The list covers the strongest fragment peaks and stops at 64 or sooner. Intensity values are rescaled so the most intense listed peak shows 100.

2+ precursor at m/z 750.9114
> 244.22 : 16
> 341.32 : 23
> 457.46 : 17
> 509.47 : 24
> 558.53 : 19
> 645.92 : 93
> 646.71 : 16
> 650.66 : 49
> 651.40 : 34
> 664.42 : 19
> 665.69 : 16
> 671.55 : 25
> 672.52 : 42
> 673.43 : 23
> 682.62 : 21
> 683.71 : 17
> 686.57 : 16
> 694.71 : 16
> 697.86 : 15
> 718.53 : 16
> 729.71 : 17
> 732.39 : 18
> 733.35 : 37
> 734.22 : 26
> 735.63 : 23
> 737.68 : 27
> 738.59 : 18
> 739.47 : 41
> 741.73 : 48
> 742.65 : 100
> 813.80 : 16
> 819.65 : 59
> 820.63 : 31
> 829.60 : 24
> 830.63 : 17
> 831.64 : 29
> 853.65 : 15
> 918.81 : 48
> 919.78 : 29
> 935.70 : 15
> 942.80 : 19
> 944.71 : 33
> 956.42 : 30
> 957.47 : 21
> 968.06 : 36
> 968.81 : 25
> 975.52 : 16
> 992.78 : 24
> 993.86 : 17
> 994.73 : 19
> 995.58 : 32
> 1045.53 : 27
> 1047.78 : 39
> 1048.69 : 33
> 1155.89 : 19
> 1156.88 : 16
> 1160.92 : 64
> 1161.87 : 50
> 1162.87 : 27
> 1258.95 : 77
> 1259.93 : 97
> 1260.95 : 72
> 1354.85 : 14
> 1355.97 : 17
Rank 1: IQVLEVFYYAQK
Confidence: 0.99
Next best: none
Modified residues: none | Monoisotopic mass: 1499.8024 Da | Cleavages seen: 10 of 11 | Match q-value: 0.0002 | Residues whose order the peaks leave open: A10-Q11
Peaks accounted for:
  341.32 b_3+
  509.47 y_4+
  665.69 b_6-NH3+
  672.52 y_5+
  673.43 y_5+ isotope
  682.62 b_6+
  694.71 y_11++
  819.65 y_6+
  820.63 y_6+ isotope
  829.60 b_7+
  918.81 y_7+
  919.78 y_7+ isotope
  992.78 b_8+
  993.86 b_8+ isotope
  1047.78 y_8+
  1155.89 b_9+
  1156.88 b_9+ isotope
  1160.92 y_9+
  1161.87 y_9+ isotope
  1259.93 y_10+
  1260.95 y_10+ isotope
  1354.85 b_11+

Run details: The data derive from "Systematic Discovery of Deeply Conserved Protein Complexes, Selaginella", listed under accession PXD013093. Sampled organism(s): Selaginella moellendorffii. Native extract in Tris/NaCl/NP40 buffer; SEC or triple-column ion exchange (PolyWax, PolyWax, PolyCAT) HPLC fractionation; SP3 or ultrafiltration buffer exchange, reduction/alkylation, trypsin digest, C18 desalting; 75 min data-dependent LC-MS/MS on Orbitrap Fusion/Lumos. Recorded for this sample: run type: fraction series; material: green tissue; extract: native protein extract, size exclusion chromatography; fraction: SEC fraction 04. Proteolysis was carried out with trypsin. The mass spectrometer was Orbitrap Fusion Lumos. Fragment m/z values are accurate only to about 0.5.